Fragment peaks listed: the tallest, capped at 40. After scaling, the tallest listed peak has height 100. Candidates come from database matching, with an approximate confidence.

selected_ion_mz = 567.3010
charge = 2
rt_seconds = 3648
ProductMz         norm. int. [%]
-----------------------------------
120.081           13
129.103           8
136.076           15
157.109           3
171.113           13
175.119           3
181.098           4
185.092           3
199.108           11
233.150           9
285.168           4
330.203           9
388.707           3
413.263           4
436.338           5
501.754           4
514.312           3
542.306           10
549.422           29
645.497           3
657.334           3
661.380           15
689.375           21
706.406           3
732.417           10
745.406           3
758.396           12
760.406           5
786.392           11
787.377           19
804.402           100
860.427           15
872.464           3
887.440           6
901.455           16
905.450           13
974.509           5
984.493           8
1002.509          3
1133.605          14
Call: RQKEFDPTI (99%)
Mods: none
Elemental formula: C50H80N14O16
Calculated monoisotopic mass: 1132.5877 Da
Precursor mass error: -0.2 ppm
Share of listed intensity explained: 67%
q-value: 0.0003
Protein's organism: Homo sapiens
Order taken from the database: R1-Q2
Peak assignments: imm. F = 120.081; int. PT-CO = 171.113; int. PT-H2O = 181.098; int. PT = 199.108; y2+ = 233.150; b2+ = 285.168; y3+ = 330.203; b3+ = 413.263; b8++ = 501.754; a4+ = 514.312; b4+ = 542.306; a5+ = 661.380; b5+ = 689.375; b6-H2O+ = 786.392; b6-NH3+ = 787.377; b6+ = 804.402; b7+ = 901.455; a8+ = 974.509; b8-H2O+ = 984.493; b8+ = 1002.509; precursor+ = 1133.605

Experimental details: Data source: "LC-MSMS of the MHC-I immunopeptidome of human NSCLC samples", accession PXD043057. Sample from Homo sapiens. The sample: material: lung tumor tissue; clinical group: non-small cell lung carcinoma; extract: MHC class I immunoprecipitation (W6/32), eluted peptides. The peptides under study were measured in the absence of a protease digestion step. The data come from orbitrap.